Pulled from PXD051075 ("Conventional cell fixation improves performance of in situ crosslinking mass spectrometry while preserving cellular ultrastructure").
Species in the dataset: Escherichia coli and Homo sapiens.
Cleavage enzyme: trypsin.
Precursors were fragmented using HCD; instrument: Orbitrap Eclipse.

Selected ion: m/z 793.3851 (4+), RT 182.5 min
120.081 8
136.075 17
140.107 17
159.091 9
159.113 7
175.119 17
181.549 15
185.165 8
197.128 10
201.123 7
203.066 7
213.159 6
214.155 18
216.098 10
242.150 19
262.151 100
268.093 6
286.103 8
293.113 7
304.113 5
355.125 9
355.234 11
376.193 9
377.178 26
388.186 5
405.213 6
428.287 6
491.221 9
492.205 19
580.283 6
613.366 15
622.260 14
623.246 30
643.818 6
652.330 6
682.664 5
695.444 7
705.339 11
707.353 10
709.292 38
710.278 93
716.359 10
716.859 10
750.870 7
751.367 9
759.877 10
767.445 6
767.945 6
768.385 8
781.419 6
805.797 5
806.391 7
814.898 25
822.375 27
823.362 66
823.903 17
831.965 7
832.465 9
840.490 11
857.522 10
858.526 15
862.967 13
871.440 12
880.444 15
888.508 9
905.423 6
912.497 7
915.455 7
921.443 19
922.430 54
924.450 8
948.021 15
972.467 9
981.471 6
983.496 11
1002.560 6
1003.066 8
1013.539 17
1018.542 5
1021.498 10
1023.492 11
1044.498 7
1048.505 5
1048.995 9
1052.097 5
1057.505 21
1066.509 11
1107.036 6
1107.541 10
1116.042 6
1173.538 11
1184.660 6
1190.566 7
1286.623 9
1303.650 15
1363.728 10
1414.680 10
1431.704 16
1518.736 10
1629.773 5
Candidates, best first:
1. QLYEEEIRELQSQISDTSVVLSMDN(deam)SR, probability 99%
Monoisotopic mass: 3169.5085 Da | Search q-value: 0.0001 | Protein: Keratin, type II cytoskeletal 8 (KRT8, P05787) | Residues: 226-252 | Organism: Homo sapiens | Observed mass: 3169.511 Da | Stretches of unproven order: Q1-L2, E4-I7, R8-E9, S15-D16, T17-S18
Fragment assignments:
- 175.12: y1
- 262.15: y2
- 377.18: y3
- 492.21: y4
- 623.25: y5
- 710.28: y6
- 823.36: y7
- 922.43: y8
- 1021.50: y9
- 242.15: b2
- 405.21: b3
- 905.42: b7
- 1190.57: b9
- 1303.65: b10
- 652.33: b10++
- 1431.70: b11
- 716.36: b11++
- 1518.74: b12
- 759.88: b12++
- 823.90: b13++
- 880.44: b14++
- 981.47: b16++
- 388.19: b3-NH3
- 1044.50: b8-NH3
- 1173.54: b9-NH3
- 1286.62: b10-NH3
- 643.82: b10-NH3++
- 1414.68: b11-NH3
- 707.35: b11-H2O++
- 750.87: b12-H2O++
- 751.37: b12-NH3++
- 1629.77: b13-NH3
- 814.90: b13-H2O++
- 871.44: b14-H2O++
- 915.46: b15-NH3++
- 972.47: b16-H2O++
- 1023.49: b17-NH3++
- 1066.51: b18-H2O++
- 1116.04: b19-H2O++
- 214.16: a2
- 1057.51: parent+++
- 185.17: internal VL-CO
- 201.12: internal IS
- 203.07: internal SD
- 213.16: internal VL
- 216.10: internal QS
- 286.10: internal SDT-H2O
- 293.11: internal YE
- 304.11: internal SDT
- 136.08: immonium Y
- 716.86: b11++ 13C